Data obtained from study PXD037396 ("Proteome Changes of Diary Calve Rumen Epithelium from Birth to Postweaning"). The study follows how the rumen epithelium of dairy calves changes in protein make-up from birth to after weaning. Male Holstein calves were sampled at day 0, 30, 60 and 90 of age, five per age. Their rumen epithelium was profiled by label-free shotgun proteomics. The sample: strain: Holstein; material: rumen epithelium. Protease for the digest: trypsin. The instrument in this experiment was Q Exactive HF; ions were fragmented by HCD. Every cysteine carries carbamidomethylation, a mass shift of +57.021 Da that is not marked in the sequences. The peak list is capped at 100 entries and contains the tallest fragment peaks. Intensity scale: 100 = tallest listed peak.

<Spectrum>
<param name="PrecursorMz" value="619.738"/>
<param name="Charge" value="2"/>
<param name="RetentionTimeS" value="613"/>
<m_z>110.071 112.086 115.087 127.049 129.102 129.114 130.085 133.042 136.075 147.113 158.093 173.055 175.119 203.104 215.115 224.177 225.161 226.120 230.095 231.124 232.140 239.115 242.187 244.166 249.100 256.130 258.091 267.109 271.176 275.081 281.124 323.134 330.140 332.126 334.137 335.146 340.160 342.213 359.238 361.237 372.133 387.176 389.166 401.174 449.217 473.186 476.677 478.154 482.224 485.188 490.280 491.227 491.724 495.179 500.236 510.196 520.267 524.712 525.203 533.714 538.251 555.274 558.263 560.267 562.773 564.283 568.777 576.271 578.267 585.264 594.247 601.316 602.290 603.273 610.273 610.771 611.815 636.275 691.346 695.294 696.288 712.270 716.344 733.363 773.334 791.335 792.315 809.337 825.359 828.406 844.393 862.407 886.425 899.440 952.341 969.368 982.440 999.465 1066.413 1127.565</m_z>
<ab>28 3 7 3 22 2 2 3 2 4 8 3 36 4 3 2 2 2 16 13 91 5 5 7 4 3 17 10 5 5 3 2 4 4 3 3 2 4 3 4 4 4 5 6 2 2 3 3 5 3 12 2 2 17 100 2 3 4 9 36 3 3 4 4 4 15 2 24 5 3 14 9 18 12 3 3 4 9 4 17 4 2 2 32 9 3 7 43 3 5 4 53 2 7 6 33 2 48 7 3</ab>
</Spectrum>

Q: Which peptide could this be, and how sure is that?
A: GDPCNTVCCR - 99%

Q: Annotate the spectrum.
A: 112.086 is immonium R-NH3, 129.114 is immonium R, 133.042 is immonium C(cam), 158.093 is y1-NH3, 173.055 is b2, 175.119 is y1, 335.146 is y2, 372.133 is internal PCN, 476.677 is y7-NH3(2+), 478.154 is y3-NH3, 485.188 is y7(2+), 495.179 is y3, 524.712 is y8-H2O(2+), 525.203 is y8-NH3(2+), 533.714 is y8(2+), 594.247 is y4, 695.294 is y5, 792.315 is y6-NH3, 809.337 is y6, 952.341 is y7-NH3, 969.368 is y7, 1066.413 is y8

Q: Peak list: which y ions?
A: y1, y2, y3, y4, y5, y6, y7 and y8.

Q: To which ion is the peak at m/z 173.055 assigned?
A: The annotation at m/z 173.055 is b2, which stands for the first 2 residues (GD), charge 1+.

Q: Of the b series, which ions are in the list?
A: b2.

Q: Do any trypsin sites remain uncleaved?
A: Count: 0.